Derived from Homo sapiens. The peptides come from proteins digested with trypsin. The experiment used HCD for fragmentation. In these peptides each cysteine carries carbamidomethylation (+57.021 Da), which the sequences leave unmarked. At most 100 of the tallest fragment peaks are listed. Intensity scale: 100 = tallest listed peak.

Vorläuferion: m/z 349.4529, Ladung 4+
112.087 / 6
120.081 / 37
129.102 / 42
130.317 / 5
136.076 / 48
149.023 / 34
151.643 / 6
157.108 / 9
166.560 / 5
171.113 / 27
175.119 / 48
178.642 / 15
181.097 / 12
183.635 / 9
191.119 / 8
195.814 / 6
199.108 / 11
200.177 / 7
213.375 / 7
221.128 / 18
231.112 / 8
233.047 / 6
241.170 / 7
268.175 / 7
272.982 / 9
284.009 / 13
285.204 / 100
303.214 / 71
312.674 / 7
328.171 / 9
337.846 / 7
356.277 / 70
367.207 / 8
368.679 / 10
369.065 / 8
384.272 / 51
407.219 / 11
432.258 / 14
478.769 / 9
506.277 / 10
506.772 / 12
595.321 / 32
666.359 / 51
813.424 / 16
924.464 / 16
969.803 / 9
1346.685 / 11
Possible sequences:
  RKVPTFAYEKR: secure, 99%
Mods: none
Elemental formula: C64H103N19O16
Precursor mass error: -0.4 ppm
Bond coverage: 9 of 10
Source protein: Fer3-like protein (FERD3L, Q96RJ6)
Species: Homo sapiens
Neutral mass: 1393.782 Da
Ion assignments: 112.087 = imm R-NH3, 120.081 = imm F, 136.076 = imm Y, 157.108 = y1-H2O, 175.119 = y1, 183.635 = b3-H2O^2+, 199.108 = y4^3+, 241.170 = b4^2+, 268.175 = b2-NH3, 285.204 = b2, 303.214 = y2, 337.846 = y8^3+, 356.277 = a3, 384.272 = b3, 407.219 = y6^2+, 432.258 = y3, 595.321 = y4, 666.359 = y5, 813.424 = y6